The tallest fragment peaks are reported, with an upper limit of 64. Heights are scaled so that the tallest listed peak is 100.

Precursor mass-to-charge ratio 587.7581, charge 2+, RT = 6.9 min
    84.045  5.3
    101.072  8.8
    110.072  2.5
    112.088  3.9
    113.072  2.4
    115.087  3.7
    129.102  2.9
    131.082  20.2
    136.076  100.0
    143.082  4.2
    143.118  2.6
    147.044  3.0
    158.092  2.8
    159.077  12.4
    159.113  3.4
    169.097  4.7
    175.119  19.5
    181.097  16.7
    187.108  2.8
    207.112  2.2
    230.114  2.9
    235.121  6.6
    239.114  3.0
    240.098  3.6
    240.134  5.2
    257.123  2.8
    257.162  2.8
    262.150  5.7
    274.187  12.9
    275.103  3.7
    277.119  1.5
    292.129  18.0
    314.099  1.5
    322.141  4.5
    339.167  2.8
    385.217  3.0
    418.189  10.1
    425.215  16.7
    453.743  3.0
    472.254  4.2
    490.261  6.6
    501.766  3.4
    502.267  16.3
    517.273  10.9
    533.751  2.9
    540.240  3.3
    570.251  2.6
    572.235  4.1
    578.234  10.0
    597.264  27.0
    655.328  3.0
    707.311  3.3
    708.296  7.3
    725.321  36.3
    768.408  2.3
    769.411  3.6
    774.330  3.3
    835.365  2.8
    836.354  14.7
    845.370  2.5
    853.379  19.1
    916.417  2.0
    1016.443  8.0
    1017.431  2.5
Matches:
1. SAYQQGDYSR - 99%
Precursor mass error: -2.9 ppm | Cleavages seen: 8 of 9 | Source protein: Lipoprotein (MXAN_5683, Q1D0K2) | Protein positions: 42-51 | Precursor neutral mass: 1173.502 Da | Order not fixed by the main ion series: S1-A2
Explained peaks: 84.045: imm(Q-NH3), 101.072: imm(Q), 112.088: imm(R-NH3), 131.082: a2+, 136.076: imm(Y), 158.092: y1-NH3+, 159.077: b2+, 175.119: y1+, 257.123: internal QQ, 262.150: y2+, 292.129: internal YQ, 322.141: b3+, 418.189: y7-H2O++, 425.215: y3+, 540.240: y4+, 597.264: y5+, 707.311: y6-H2O+, 708.296: y6-NH3+, 725.321: y6+, 835.365: y7-H2O+, 836.354: y7-NH3+, 853.379: y7+, 1016.443: y8+

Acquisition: The sample is from Myxococcus xanthus DK 1622. Conditions of this sample: strain: DK1622 derivative. Protease for the digest: trypsin. Instrument = Q Exactive.